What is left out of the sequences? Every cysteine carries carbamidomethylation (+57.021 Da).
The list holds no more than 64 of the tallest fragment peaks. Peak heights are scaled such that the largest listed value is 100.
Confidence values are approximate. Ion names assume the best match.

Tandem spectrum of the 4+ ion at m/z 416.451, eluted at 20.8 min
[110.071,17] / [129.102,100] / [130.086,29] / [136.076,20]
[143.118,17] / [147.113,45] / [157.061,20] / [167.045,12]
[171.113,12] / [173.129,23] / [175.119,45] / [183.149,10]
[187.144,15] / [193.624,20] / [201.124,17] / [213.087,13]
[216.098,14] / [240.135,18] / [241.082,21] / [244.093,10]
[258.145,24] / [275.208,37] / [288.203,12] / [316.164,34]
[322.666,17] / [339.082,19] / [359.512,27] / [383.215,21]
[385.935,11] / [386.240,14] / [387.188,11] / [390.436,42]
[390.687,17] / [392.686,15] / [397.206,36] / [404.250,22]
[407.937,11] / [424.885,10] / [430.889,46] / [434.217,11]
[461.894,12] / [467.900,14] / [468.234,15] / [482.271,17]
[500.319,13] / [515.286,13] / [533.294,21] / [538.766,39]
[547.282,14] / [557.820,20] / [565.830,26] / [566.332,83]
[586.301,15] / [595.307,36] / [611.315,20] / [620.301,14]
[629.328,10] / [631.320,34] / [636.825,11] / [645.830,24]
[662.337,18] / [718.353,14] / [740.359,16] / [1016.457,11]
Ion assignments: 147.113 y1 +K, 275.208 y2 +K, 404.250 y3 +E, 533.294 y4 +E, 662.337 y5 +E, 538.766 y8++ +REE, 359.512 y8+++, 595.307 y9++ +L, 397.206 y9+++, 645.830 y10++ +T, 430.889 y10+++, 244.093 b2 +NE, 129.102 y1-H2O, 130.086 y1-NH3, 386.240 y3-H2O, 193.624 y3-H2O++, 515.286 y4-H2O, 258.145 y4-H2O++, 322.666 y5-H2O++, 387.188 y6-H2O++, 586.301 y9-H2O++, 636.825 y10-H2O++, 216.098 a2
Rank 1: NEETLREEEEEKK
Conf.: confident, 99%
Next best: none in contention
Matched intensity: 44% | Cleavages seen: 9 of 12 | Protein match: Small ribosomal subunit protein mS25 (MRPS25, P82663) | Position in protein: 109-121 | Protein's organism: Homo sapiens | Measured neutral mass: 1661.775 Da | Stretches of unproven order: N1-E2, R6-E8

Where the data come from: The sample comes from Homo sapiens. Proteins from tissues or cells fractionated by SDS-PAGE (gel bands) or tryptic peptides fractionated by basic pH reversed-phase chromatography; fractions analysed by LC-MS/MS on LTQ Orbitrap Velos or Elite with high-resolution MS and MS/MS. Conditions of this sample: clinical group: histologically normal; time: adult; material: natural killer cells; extract: SDS-PAGE gel protein fractionation; method: gel fractionation, LTQ Orbitrap Elite; fraction: 20. Proteolytic enzyme: trypsin. MS2 fragmentation method: HCD.